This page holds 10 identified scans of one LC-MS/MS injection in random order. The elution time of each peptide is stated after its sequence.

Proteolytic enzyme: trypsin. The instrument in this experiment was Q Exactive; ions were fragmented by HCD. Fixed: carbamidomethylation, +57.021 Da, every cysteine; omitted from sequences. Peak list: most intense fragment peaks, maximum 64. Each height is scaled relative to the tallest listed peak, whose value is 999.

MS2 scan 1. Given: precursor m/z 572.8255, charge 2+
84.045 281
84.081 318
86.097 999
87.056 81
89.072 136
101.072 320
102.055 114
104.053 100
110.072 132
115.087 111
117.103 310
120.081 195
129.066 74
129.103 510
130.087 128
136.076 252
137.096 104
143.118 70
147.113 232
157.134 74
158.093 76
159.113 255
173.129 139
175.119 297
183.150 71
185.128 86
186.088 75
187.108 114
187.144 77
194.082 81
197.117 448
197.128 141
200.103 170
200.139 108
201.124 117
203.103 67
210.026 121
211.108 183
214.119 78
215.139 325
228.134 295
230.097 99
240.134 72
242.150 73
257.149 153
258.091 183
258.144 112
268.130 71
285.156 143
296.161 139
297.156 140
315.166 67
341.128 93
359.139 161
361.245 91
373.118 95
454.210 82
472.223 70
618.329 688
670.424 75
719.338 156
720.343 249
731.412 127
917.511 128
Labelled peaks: 86.097 (immonium L/I), 618.329 (y5), 129.103 (y1-H2O), 101.072 (immonium Q), 84.081 (immonium K-NH3), 228.134 (b2), 84.045 (immonium Q-NH3), 147.113 (y1), 211.108 (b2-NH3), 359.139 (internal PCT), 297.156 (b3-H2O), 130.087 (y1-NH3), 917.511 (y8), 731.412 (y6), 200.139 (a2), 341.128 (internal PCT-H2O), 361.245 (y3), 472.223 (internal IPCT), 315.166 (b3)
Candidates:
- VQSVIPCTIK | 0.99
RT: 59.6 min

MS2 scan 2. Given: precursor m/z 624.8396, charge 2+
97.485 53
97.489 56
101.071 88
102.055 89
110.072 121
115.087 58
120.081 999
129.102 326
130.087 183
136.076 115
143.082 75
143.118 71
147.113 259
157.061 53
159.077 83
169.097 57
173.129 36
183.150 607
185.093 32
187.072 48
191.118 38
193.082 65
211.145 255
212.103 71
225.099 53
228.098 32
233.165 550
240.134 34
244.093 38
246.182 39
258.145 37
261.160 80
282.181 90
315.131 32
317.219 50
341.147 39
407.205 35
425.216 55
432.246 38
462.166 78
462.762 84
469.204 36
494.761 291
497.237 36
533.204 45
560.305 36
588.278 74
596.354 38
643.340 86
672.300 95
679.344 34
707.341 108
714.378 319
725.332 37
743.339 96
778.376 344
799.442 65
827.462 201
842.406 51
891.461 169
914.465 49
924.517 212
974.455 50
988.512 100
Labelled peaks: 120.081 (immonium F), 183.150 (internal LP-CO), 233.165 (a2), 778.376 (y7), 129.102 (y1-H2O), 714.378 (y7-CH4SO), 494.761 (y9++), 147.113 (y1), 211.145 (internal LP), 924.517 (y9-CH4SO), 827.462 (y8-CH4SO), 130.087 (y1-NH3), 891.461 (y8), 707.341 (y6), 988.512 (y9), 672.300 (internal PLAM(+15.99)QD), 282.181 (internal PLA), 101.071 (immonium Q), 643.340 (y6-CH4SO), 462.762 (y9-CH4SO++), 159.077 (internal DA-CO), 261.160 (b2), 462.166 (internal AM(+15.99)QD), 317.219 (y3), 187.072 (internal DA), 246.182 (y2), 432.246 (y4), 244.093 (internal QD), 560.305 (y5), 315.131 (internal QDA)
Candidates:
- FLPLAM(+15.99)QDAVK | 0.99
RT: 65.9 min

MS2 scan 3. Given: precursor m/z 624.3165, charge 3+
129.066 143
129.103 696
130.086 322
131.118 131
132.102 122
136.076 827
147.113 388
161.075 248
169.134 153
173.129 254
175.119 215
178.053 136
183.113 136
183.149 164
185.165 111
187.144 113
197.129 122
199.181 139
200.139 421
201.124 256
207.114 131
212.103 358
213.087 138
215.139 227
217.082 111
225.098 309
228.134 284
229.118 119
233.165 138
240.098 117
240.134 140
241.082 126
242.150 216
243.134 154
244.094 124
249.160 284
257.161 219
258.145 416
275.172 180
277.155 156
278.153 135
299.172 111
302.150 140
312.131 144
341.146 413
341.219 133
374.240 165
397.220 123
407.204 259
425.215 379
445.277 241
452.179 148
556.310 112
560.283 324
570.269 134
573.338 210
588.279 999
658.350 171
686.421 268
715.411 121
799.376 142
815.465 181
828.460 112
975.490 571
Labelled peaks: 588.279 (b5), 136.076 (immonium Y), 129.103 (y1-H2O), 258.145 (y2-NH3), 341.146 (internal PNE), 147.113 (y1), 425.215 (b4), 560.283 (a5), 130.086 (y1-NH3), 225.098 (b2), 686.421 (y6), 407.204 (b4-H2O), 445.277 (y4), 257.161 (y2-H2O), 573.338 (y5), 815.465 (y7), 275.172 (y2), 374.240 (y3), 312.131 (b3), 799.376 (b7), 570.269 (b5-H2O), 397.220 (a4), 556.310 (y5-NH3), 299.172 (internal QAV)
Candidates:
- HSSIYPNEQELQAVQK | 0.99
RT: 66.3 min

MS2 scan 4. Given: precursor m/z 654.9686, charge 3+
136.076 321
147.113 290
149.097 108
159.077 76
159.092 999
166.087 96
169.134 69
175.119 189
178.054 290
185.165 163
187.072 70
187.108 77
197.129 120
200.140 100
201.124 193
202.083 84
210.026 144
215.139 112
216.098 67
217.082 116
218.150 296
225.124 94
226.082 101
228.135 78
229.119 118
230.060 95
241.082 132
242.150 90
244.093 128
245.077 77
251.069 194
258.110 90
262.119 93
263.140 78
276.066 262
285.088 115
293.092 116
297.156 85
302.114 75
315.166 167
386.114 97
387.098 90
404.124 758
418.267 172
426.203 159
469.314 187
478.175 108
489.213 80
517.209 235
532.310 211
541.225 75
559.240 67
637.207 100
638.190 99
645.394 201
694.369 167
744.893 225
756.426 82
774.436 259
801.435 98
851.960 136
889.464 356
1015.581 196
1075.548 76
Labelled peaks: 159.092 (immonium W), 404.124 (b3), 889.464 (y8), 218.150 (y2), 147.113 (y1), 276.066 (b2), 774.436 (y7), 517.209 (b4), 532.310 (y5), 645.394 (y6), 201.124 (y2-NH3), 418.267 (y4), 315.166 (internal LNS), 244.093 (internal DQ), 217.082 (internal DE-CO), 200.140 (y2-H2O), 386.114 (b3-H2O), 242.150 (internal QL), 387.098 (b3-NH3), 258.110 (internal QE), 297.156 (internal LNS-H2O), 202.083 (internal NS), 756.426 (y7-H2O), 489.213 (a4), 228.135 (internal LN), 245.077 (internal DE), 1075.548 (y9), 302.114 (internal WD), 216.098 (internal DQ-CO)
Candidates:
- CDQLQENWDELNSLAK | 0.99
RT: 90.0 min

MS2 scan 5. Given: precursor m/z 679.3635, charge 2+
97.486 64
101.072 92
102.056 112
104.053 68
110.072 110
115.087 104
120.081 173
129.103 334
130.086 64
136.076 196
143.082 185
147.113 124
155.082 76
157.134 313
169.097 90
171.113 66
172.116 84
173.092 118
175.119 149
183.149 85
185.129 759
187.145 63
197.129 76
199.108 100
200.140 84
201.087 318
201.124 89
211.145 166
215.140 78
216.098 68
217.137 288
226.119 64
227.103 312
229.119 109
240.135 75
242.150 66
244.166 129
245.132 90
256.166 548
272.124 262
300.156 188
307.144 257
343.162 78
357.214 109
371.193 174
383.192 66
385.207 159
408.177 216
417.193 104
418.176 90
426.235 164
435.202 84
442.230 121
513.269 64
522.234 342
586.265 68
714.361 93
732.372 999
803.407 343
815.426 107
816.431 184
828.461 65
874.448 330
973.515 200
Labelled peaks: 732.372 (y6), 185.129 (b2), 256.166 (b3), 803.407 (y7), 522.234 (y4), 129.103 (y1-H2O), 874.448 (y8), 201.087 (internal AE), 157.134 (a2), 272.124 (internal AAE), 307.144 (y2), 973.515 (y9), 300.156 (internal AEV), 143.082 (internal AA), 371.193 (internal AAEV), 211.145 (internal PL), 426.235 (internal PLSQ), 385.207 (b4), 147.113 (y1), 173.092 (internal AE-CO), 102.056 (immonium E), 229.119 (internal EV), 357.214 (a4), 417.193 (y3-H2O), 115.087 (internal AA-CO), 714.361 (y6-H2O), 101.072 (immonium Q), 418.176 (y3-NH3), 169.097 (internal AP), 201.124 (internal LS), 183.149 (internal PL-CO), 435.202 (y3), 240.135 (internal AAP), 216.098 (internal SQ), 586.265 (internal PLSQC), 242.150 (internal VAA), 171.113 (internal VA), 130.086 (y1-NH3)
Candidates:
- IAAEVAAPLSQCK | 0.99
RT: 55.8 min

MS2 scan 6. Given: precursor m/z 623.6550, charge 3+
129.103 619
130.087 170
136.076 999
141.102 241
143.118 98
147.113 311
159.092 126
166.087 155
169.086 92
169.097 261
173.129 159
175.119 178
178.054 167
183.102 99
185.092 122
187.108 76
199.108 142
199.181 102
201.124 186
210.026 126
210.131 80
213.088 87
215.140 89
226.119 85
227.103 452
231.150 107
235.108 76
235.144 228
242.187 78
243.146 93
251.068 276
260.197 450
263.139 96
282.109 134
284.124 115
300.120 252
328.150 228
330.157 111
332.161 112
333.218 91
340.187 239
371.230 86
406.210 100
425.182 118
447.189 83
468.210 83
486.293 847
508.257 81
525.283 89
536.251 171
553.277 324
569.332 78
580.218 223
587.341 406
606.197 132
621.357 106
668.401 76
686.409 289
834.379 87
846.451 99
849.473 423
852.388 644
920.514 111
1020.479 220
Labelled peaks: 136.076 (immonium Y), 486.293 (y4), 852.388 (b7), 129.103 (y1-H2O), 227.103 (internal PE), 260.197 (y2), 849.473 (y7), 587.341 (y5), 553.277 (b4), 147.113 (y1), 686.409 (y6), 169.097 (internal PA), 300.120 (internal PSD), 141.102 (internal PA-CO), 340.187 (internal PEI), 328.150 (internal TPE), 235.144 (internal YV-CO), 1020.479 (b9), 201.124 (internal VT), 536.251 (b4-NH3), 130.087 (y1-NH3), 173.129 (internal VT-CO), 199.108 (internal TP), 282.109 (internal PSD-H2O), 185.092 (internal PS), 425.182 (internal NYF), 284.124 (internal DPA), 332.161 (internal FPS), 920.514 (y8), 406.210 (b3), 263.139 (internal YV), 243.146 (b2), 525.283 (a4), 834.379 (b7-H2O), 213.088 (internal DP), 371.230 (y3-H2O), 226.119 (b2-NH3), 447.189 (internal FPSD), 468.210 (internal PSDPA), 569.332 (y5-H2O), 242.187 (y2-H2O), 235.108 (internal AY), 668.401 (y6-H2O)
Candidates:
- KNYFPSDPAYVTPEIK | 0.99
RT: 94.8 min

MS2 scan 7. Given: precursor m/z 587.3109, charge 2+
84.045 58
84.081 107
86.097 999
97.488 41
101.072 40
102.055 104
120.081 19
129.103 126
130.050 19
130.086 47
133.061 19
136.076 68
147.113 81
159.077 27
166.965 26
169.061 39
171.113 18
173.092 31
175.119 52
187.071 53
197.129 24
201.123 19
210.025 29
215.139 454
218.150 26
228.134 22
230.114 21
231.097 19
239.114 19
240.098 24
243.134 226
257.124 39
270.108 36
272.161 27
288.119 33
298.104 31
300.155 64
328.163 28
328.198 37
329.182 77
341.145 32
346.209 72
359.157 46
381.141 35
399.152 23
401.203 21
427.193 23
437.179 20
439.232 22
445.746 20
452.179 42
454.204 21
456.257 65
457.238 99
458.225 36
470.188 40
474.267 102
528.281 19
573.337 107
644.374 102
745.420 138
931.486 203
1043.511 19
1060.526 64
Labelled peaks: 86.097 (immonium L/I), 215.139 (a2), 243.134 (b2), 931.486 (y9), 745.420 (y7), 129.103 (y1-H2O), 573.337 (y5), 84.081 (immonium K-NH3), 102.055 (immonium E), 474.267 (y4), 644.374 (y6), 457.238 (y4-NH3), 147.113 (y1), 329.182 (y3-NH3), 346.209 (y3), 456.257 (y4-H2O), 1060.526 (y10), 300.155 (b3), 84.045 (immonium E-H2O), 187.071 (internal EG), 130.086 (y1-NH3), 359.157 (internal GETA), 101.072 (immonium Q), 257.124 (internal QQ), 169.061 (internal EG-H2O), 328.198 (y3-H2O), 270.108 (internal GET-H2O), 288.119 (internal GET), 173.092 (internal TA), 328.163 (internal QQA), 159.077 (internal EG-CO), 272.161 (a3), 218.150 (y2), 228.134 (internal VQ), 401.203 (internal ETAV), 201.123 (y2-NH3), 231.097 (internal ET), 171.113 (internal AV)
Candidates:
- IEGETAVQQAK | 0.99
RT: 36.7 min

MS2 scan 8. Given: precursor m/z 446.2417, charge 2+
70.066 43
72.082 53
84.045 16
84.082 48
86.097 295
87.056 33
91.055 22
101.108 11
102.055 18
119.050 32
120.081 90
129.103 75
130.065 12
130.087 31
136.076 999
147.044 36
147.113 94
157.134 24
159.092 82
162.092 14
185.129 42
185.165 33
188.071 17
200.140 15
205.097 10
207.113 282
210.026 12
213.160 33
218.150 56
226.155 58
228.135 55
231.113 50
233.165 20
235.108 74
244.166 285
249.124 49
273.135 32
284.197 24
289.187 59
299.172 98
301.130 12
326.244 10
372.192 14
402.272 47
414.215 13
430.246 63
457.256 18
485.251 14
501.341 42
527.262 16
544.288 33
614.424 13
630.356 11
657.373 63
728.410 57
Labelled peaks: 136.076 (immonium Y), 86.097 (immonium L/I), 244.166 (y2), 207.113 (a2), 147.113 (y1), 129.103 (y1-H2O), 235.108 (b2), 657.373 (y5), 226.155 (y2-H2O), 728.410 (y6), 84.082 (immonium K-NH3), 70.066 (immonium P), 185.129 (internal AI), 544.288 (y4), 273.135 (internal HY-CO), 130.087 (y1-NH3), 157.134 (internal AI-CO), 457.256 (a4), 527.262 (y4-NH3), 485.251 (b4), 414.215 (internal IHY), 301.130 (internal HY), 101.108 (immonium K)
Candidates:
- YAIHYPK | 0.99
RT: 70.3 min

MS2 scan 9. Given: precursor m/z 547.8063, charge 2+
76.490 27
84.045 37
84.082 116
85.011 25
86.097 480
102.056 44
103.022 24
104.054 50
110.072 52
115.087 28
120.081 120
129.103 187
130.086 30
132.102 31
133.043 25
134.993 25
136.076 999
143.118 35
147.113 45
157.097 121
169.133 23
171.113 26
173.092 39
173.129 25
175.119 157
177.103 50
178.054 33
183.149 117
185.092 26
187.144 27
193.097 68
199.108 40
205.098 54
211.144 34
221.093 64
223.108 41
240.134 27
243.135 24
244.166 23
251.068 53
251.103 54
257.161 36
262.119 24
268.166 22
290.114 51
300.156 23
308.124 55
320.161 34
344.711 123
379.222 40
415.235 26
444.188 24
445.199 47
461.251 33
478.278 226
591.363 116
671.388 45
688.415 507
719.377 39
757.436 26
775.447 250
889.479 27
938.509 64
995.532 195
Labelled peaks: 136.076 (immonium Y), 688.415 (y6), 86.097 (immonium L/I), 775.447 (y7), 478.278 (y4), 995.532 (y9), 129.103 (a2), 175.119 (y1), 344.711 (y6++), 157.097 (b2), 120.081 (immonium F), 183.149 (internal PI-CO), 591.363 (y5), 193.097 (internal GY-CO), 221.093 (internal GY), 938.509 (y8), 308.124 (internal GYS), 251.103 (internal YS), 205.098 (internal GF), 290.114 (internal GYS-H2O), 177.103 (internal GF-CO), 671.388 (y6-NH3), 223.108 (internal YS-CO), 379.222 (y7-H2O++), 257.161 (y2-NH3), 143.118 (internal IG-CO), 320.161 (b3), 211.144 (internal PI), 461.251 (y4-NH3), 415.235 (internal PIGF), 185.092 (internal SP), 757.436 (y7-H2O), 171.113 (internal IG), 268.166 (internal PIG)
Candidates:
- VGYSPIGFVR | 0.99
RT: 74.6 min

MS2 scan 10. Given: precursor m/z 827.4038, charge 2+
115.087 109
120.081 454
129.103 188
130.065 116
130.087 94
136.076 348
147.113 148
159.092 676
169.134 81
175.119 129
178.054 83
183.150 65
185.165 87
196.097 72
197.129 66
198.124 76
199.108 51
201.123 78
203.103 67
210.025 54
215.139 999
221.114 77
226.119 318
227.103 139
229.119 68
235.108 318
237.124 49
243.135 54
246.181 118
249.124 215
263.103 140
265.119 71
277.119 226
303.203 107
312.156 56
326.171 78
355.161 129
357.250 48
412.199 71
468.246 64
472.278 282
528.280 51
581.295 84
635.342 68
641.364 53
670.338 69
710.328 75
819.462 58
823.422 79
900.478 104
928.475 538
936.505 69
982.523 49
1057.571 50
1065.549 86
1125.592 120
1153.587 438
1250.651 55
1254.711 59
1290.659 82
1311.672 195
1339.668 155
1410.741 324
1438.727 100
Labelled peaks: 120.081 (immonium F), 136.076 (immonium Y), 235.108 (a2), 129.103 (y1-H2O), 147.113 (y1), 263.103 (b2), 355.161 (internal PQE), 246.181 (y2), 303.203 (y3), 130.087 (y1-NH3), 1065.549 (y9), 581.295 (y5), 1290.659 (y11), 823.422 (y7), 936.505 (y8), 468.246 (internal PQEL)
Candidates:
- DFTPQELLEYDGVK | 0.99
Looks chimeric with: FEMTYYALYPEVK [z=2] - 277.119 (b2), 472.278 (y4), 635.342 (y5), 819.462 (y7), 982.523 (y8)
RT: 91.3 min